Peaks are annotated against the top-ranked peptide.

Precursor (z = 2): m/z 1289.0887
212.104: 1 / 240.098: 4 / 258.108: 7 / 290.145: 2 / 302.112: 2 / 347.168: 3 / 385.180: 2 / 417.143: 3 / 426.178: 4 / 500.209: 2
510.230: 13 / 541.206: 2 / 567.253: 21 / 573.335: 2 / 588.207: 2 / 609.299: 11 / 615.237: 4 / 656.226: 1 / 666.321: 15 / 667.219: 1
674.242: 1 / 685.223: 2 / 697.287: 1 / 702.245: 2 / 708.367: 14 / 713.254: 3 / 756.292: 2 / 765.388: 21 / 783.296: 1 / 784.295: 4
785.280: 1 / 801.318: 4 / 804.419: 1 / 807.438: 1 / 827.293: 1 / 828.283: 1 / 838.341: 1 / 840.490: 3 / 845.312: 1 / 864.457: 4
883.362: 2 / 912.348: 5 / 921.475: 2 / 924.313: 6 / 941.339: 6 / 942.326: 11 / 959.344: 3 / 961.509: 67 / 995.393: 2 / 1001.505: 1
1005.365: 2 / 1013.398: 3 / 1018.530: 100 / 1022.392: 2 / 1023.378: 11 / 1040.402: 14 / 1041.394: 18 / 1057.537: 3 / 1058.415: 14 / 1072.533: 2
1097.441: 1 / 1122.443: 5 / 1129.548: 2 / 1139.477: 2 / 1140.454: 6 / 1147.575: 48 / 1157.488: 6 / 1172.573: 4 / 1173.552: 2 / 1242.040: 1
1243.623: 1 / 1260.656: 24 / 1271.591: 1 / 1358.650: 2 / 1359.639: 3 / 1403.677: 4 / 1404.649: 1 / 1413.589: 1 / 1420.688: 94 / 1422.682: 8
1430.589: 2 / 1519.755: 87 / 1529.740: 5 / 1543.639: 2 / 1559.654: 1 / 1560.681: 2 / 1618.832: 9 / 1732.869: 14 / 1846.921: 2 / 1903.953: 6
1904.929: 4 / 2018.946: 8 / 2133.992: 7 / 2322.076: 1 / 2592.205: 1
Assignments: y2 at 347.168 | y3 at 510.230 | y4 at 567.253 | y5 at 666.321 | y6 at 765.388 | y7 at 864.457 | y8 at 921.475 | y9 at 1018.530 | y10 at 1147.575 | y11 at 1260.656 | y12 at 1420.688 | y13 at 1519.755 | y14 at 1618.832 | y15 at 1732.869 | y16 at 1846.921 | y17 at 1903.953 | y18 at 2018.946 | y19 at 2133.992 | b2 at 258.108 | b5 at 674.242 | b7 at 845.312 | b8 at 959.344 | b9 at 1058.415 | b10 at 1157.488 | b12 at 1430.589 | b13 at 1559.654 | y9-NH3 at 1001.505 | y11-NH3 at 1243.623 | y12-NH3 at 1403.677 | b2-H2O at 240.098 | b3-H2O at 426.178 | b4-H2O at 541.206 | b5-H2O at 656.226 | b6-H2O at 713.254 | b7-H2O at 827.293 | b7-NH3 at 828.283 | b8-H2O at 941.339 | b8-NH3 at 942.326 | b9-H2O at 1040.402 | b9-NH3 at 1041.394 | b10-H2O at 1139.477 | b10-NH3 at 1140.454 | internal WD at 302.112 | internal GNNV at 385.180 | internal WDD at 417.143
Plausible peptides: {"EQWDDGNNVVC(cam)LEPGVVVGYD(cam)R": "70%", "something unlisted": "30%"}
Precursor neutral mass: 2576.163 Da

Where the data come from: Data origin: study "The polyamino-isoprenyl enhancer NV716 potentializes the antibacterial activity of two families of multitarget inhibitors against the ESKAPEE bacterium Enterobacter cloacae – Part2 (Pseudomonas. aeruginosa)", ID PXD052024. The analysed material came from Pseudomonas aeruginosa BWHPSA046. Conditions of this sample: strain: PAO1; material: total cell lysate; extract: streptavidin enrichment of desthiobiotin-clicked proteins. The protease used was trypsin. The spectra were recorded on Q Exactive Plus. Multiply charged fragments may be listed at their singly charged m/z, since the data were charge-deconvoluted.